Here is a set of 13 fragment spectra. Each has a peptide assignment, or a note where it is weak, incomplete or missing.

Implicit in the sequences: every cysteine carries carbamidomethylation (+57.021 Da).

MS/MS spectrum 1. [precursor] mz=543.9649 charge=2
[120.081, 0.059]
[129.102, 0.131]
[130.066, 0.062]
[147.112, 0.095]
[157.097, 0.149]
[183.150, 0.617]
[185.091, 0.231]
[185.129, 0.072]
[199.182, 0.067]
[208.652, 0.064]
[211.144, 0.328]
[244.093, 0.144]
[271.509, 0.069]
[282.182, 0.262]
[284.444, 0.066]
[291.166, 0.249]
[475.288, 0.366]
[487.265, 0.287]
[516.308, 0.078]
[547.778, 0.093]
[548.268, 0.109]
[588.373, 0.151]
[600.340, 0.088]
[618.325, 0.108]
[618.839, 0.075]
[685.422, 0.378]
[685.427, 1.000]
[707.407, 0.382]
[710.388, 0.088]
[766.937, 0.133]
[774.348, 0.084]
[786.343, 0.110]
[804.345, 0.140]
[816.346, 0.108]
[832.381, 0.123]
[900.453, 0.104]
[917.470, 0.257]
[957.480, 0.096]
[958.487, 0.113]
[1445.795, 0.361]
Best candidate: no peptide assigned

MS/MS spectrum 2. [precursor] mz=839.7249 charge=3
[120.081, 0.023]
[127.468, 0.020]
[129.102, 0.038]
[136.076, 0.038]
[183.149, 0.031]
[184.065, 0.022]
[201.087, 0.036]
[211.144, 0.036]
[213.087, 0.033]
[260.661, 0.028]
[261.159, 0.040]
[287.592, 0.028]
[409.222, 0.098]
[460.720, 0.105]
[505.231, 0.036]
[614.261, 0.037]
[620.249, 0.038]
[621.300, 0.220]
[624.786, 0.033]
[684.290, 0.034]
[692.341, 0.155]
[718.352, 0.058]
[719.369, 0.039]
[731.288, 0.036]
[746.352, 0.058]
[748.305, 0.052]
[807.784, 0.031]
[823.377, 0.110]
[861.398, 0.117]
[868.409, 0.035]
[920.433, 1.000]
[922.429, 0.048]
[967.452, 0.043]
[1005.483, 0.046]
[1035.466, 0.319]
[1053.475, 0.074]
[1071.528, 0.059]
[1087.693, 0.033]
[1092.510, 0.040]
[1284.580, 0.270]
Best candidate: KPSAGFYDTSTEVVDPMAPDFSR
Conf.: 65%
Lower-ranked matches: KPASGFYDTSTEVVDPMAPDFSR (prob. 25%)
More than one sequence is compatible with the scan.
Labelled peaks under the best match:
y8+: 920.43
y9+: 1035.47
b12+: 1284.58
y5+: 621.30
y6+: 692.34
y7+: 823.38
y8++: 460.72
y3+: 409.22
b9+: 967.45
immonium Y: 136.08
int(DP): 213.09
immonium F: 120.08

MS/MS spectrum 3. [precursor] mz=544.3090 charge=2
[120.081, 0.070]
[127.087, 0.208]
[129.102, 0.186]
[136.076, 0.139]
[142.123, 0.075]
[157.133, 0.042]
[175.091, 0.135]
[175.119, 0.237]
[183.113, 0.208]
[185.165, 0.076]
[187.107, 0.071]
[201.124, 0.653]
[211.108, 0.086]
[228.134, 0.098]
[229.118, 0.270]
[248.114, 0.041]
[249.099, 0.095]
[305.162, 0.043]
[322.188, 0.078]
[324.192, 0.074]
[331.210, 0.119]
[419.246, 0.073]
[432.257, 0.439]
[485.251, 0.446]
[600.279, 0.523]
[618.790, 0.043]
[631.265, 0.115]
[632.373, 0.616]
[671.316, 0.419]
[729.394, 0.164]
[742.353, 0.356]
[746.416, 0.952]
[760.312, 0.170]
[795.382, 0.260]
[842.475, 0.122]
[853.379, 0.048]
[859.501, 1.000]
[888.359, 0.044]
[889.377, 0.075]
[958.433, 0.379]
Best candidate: EVLNSITGVR
Conf.: 98%
Lower-ranked matches: nothing close
Molecular formula: C46H82N14O16; Error: +0.1 ppm; Cleavages seen: 6 of 9
Labelled peaks:
y8+: 859.50
y7+: 746.42
a2+: 201.12
y6+: 632.37
y4+: 432.26
b2+: 229.12
y1+: 175.12
y7-NH3+: 729.39
y8-NH3+: 842.48
y3+: 331.21
int(LN): 228.13
b2-H2O+: 211.11
b3-H2O+: 324.19

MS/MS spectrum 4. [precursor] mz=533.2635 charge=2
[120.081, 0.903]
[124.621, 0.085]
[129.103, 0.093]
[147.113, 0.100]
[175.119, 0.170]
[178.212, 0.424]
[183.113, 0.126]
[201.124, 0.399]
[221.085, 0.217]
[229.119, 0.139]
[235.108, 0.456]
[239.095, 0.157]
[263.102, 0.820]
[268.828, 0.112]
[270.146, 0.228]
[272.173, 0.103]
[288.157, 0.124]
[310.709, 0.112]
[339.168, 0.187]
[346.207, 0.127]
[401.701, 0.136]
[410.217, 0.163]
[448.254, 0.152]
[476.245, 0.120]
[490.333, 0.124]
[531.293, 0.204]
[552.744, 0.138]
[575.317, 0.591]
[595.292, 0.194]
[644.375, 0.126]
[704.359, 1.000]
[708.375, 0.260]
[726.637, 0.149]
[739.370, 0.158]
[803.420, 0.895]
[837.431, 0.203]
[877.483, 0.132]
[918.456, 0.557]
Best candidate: FDVETQGAAK
Conf.: 95%
Lower-ranked matches: nothing close
Molecular formula: C46H72N12O17; Error: -1.3 ppm; Cleavages seen: 6 of 9
Labelled peaks:
y7+: 704.36
immonium F: 120.08
y8+: 803.42
b2+: 263.10
y6+: 575.32
y9+: 918.46
a2+: 235.11
y2-NH3+: 201.12
int(VE): 229.12
y4+: 346.21
y6++: 288.16
y1+: 147.11
y1-H2O+: 129.10

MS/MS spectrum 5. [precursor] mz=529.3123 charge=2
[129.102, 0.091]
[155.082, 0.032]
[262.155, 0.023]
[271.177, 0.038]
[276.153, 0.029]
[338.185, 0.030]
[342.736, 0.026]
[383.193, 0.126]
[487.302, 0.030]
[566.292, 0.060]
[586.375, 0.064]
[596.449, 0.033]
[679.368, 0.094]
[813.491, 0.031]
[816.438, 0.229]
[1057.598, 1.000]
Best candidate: KLHLVEYR
Conf.: 95%
Lower-ranked matches: nothing close
Molecular formula: C49H80N14O12; Error: +1.9 ppm; Cleavages seen: 4 of 7
Labelled peaks:
y6+: 816.44
y5+: 679.37
y4+: 566.29
y2+: 338.19

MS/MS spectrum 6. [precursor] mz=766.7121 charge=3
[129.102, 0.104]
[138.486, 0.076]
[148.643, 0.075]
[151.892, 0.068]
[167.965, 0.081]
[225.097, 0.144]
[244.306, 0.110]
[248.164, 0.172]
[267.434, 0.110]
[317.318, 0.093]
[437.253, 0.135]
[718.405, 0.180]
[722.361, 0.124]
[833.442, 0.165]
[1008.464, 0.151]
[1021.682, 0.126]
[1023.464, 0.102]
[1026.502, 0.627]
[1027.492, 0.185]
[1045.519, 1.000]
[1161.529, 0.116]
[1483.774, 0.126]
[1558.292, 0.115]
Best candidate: no confident match

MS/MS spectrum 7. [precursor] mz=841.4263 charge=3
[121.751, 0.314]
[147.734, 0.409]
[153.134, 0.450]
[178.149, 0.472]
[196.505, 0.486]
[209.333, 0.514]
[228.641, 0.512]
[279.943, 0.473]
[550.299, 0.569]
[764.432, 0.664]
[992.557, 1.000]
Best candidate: LQDSEQDSILSNSLIDTLVEFR
Conf.: 60%
Lower-ranked matches: nothing close
Labelled peaks:
y8+: 992.56
y6+: 764.43
y4+: 550.30

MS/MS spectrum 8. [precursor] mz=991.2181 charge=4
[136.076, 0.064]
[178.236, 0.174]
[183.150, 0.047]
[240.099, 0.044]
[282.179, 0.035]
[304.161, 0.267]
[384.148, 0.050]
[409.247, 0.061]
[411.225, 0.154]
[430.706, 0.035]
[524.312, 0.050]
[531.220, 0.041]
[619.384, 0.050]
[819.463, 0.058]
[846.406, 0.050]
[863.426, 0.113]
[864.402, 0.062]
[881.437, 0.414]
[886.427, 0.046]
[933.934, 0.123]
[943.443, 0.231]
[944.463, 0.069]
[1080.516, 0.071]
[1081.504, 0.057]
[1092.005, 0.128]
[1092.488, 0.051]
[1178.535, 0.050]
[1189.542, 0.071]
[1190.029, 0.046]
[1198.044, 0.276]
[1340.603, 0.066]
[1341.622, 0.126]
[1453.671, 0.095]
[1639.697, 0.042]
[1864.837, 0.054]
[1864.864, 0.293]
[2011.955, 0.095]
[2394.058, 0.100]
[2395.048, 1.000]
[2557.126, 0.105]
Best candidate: EQTNPPTIPIAELYPDGNFPEGQIMEHGPAEGIDER
Conf.: 90%
Lower-ranked matches: nothing close
Molecular formula: C173H261N45O60S; Error: -1.1 ppm; Cleavages seen: 11 of 35
Labelled peaks:
y22+: 2395.05
b8+: 881.44
y22++: 1198.04
y2+: 304.16
y9+: 943.44
int(PIAE): 411.23
y20++: 1092.01
b8-H2O+: 863.43
y18+: 2011.96
y13+: 1453.67
y22-NH3++: 1189.54
y10+: 1080.52
y12+: 1340.60
immonium Y: 136.08
b8-NH3+: 864.40
int(PPTI): 409.25
y17+: 1864.84
int(PIAEL): 524.31
int(PPTIPI): 619.38
y8+: 886.43
b2-H2O+: 240.10
int(PDGNF): 531.22
int(PIA): 282.18

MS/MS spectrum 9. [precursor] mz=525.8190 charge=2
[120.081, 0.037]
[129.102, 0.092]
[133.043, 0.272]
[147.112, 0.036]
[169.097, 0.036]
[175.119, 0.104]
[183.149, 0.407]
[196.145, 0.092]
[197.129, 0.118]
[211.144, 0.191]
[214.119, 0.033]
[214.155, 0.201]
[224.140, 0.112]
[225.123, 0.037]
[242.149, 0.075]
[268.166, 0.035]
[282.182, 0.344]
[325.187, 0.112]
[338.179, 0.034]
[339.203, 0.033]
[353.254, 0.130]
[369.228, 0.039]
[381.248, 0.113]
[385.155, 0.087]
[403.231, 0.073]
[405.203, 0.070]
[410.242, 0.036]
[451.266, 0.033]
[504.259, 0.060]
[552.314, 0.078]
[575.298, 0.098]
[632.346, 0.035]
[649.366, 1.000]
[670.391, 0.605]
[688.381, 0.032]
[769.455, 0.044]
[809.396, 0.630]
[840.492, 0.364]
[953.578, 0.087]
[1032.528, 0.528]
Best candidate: unidentified

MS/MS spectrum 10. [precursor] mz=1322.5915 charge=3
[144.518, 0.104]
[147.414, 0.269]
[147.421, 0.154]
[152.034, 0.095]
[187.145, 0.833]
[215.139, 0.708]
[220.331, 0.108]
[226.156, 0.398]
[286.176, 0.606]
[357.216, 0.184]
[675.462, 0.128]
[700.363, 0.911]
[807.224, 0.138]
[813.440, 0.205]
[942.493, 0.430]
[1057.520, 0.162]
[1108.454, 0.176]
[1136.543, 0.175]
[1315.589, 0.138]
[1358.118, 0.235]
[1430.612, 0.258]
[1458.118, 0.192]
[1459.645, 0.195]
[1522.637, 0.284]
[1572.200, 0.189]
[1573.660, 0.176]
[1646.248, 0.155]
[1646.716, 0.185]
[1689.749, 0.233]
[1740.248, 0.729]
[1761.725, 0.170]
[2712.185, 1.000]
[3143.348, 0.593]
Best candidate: TLAAMTSFVESDGEGAEPKPSVSEDDEEDELPARDEL
Conf.: 90%
Lower-ranked matches: nothing close
Molecular formula: C165H257N41O70S; Error: -0.1 ppm; Cleavages seen: 13 of 36
Labelled peaks:
y6+: 700.36
a2+: 187.15
b2+: 215.14
b3+: 286.18
y29+: 3143.35
y8+: 942.49
int(PK): 226.16
y28++: 1522.64
y12+: 1430.61
y7+: 813.44
y27++: 1458.12
y29++: 1572.20
b4+: 357.22
y15+: 1761.73
y9+: 1057.52
y11+: 1315.59

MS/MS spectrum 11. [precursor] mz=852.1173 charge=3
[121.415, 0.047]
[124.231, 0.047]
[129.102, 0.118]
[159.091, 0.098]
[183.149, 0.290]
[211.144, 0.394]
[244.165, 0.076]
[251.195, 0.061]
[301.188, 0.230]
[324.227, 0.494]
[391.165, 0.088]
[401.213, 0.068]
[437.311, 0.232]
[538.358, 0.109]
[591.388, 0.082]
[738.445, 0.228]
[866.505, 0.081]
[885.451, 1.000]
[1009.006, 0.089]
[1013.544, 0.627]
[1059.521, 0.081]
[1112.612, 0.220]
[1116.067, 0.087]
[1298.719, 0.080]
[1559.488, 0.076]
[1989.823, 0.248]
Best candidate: none found

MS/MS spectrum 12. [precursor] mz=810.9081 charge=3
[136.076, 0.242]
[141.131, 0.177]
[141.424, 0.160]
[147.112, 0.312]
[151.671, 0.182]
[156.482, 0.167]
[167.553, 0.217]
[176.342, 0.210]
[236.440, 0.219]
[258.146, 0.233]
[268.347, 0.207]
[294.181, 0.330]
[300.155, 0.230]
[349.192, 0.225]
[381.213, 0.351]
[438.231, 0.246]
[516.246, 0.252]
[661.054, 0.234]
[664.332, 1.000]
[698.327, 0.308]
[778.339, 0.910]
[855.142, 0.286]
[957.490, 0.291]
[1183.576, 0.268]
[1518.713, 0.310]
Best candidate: unknown

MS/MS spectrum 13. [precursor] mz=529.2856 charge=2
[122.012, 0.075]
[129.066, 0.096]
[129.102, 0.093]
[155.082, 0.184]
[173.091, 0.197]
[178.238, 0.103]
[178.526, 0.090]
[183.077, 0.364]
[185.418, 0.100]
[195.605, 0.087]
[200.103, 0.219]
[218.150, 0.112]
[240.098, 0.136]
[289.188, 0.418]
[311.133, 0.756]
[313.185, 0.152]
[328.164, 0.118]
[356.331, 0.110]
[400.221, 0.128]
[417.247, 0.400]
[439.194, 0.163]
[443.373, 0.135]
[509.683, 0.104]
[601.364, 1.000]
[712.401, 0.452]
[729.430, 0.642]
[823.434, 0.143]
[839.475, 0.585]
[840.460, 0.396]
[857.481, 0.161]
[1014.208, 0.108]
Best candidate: EAQQALQAAK
Conf.: 98%
Lower-ranked matches: nothing close
Molecular formula: C44H76N14O16; Error: +0.3 ppm; Cleavages seen: 6 of 9
Labelled peaks:
y6+: 601.36
b3-H2O+: 311.13
y7+: 729.43
y7-NH3+: 712.40
y3+: 289.19
y4+: 417.25
y8-NH3+: 840.46
b2-H2O+: 183.08
int(AQ): 200.10
a2+: 173.09
b4-H2O+: 439.19
y8+: 857.48
int(QAL): 313.19
y4-NH3+: 400.22
int(AQQ): 328.16
y2+: 218.15
y1-H2O+: 129.10

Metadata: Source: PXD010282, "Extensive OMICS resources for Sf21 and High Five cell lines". Organisms in this study: Spodoptera frugiperda and Trichoplusia ni. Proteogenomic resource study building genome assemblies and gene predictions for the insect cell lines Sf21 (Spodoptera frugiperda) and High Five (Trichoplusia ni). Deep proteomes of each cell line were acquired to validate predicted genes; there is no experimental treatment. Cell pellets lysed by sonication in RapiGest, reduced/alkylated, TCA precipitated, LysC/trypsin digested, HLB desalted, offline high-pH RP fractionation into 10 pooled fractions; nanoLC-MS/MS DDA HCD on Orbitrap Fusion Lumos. The peptides come from proteins digested with trypsin. Fragment peaks have been charge-reduced to 1+ wherever their charge could be determined.